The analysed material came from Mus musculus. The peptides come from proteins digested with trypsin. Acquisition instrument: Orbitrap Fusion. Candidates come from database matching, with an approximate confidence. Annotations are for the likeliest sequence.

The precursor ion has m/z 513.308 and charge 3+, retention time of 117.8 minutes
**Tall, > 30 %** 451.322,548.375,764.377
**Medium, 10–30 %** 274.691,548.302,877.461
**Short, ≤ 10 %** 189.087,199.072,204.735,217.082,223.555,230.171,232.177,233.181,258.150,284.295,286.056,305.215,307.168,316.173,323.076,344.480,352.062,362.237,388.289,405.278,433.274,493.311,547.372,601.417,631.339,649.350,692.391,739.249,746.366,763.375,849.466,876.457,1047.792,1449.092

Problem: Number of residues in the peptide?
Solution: 9 amino acid residues.

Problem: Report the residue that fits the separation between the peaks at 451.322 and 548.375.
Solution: The residue mass of proline (P) is 97.053, which matches the gap of 97.053.

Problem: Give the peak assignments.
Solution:
y1+ +K[TMTpro] 451.322
y2+ +P 548.375
y2++ 274.691
b1+ +[TMTpro]-G 362.237
b2+ +A 433.274
b3+ +D 548.302
b4+ +T 649.350
b5+ +D 764.377
b6+ +L 877.461
b4-H2O+ 631.339
b5-H2O+ 746.366
a2+ 405.278
a6+ 849.466
DT-CO internal 189.087
DT-H2O internal 199.072
DT internal 217.082
tag ion 305.215

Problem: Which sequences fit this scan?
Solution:
1) [TMTpro]-GADTDLLPK[TMTpro], 99%

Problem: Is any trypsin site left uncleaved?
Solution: Missed cleavages: none.